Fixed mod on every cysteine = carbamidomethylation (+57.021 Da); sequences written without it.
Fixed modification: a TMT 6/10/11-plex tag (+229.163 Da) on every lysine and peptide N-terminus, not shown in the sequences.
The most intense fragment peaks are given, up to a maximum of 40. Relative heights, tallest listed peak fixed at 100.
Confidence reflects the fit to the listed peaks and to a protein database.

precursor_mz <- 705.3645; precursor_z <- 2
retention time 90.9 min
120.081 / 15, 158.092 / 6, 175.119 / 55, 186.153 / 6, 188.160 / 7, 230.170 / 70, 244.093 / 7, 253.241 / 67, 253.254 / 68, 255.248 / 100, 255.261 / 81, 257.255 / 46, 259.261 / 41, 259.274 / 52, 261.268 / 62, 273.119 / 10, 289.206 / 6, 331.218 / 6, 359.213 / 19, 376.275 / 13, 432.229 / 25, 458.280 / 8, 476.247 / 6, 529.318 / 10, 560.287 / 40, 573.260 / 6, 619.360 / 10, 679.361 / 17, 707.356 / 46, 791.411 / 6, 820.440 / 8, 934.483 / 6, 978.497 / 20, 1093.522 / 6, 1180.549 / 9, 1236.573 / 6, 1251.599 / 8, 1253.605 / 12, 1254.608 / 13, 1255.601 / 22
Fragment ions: 230.170 = intact tag; 175.119 = y1; 707.356 = b4; 560.287 = b3; 432.229 = b2; 978.497 = y8; 679.361 = a4; 120.081 = F immonium; 273.119 = y2-NH3; 820.440 = b5; 1093.522 = y9; 573.260 = y5-NH3; 158.092 = y1-NH3; 289.206 = a1; 934.483 = b6; 476.247 = y4
Suggested sequence: SDQFINSVDR, 99%
Elemental formula: C57[13C]4H97N16[15N]O21 | Theoretical neutral mass: 1408.7149 Da | Share of listed intensity explained: 34% | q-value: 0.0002 | Stretches of unproven order: S7-D9

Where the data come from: Origin (species): Mytilus galloprovincialis. Cleaved with trypsin. Note that the instrument was LTQ Orbitrap Elite.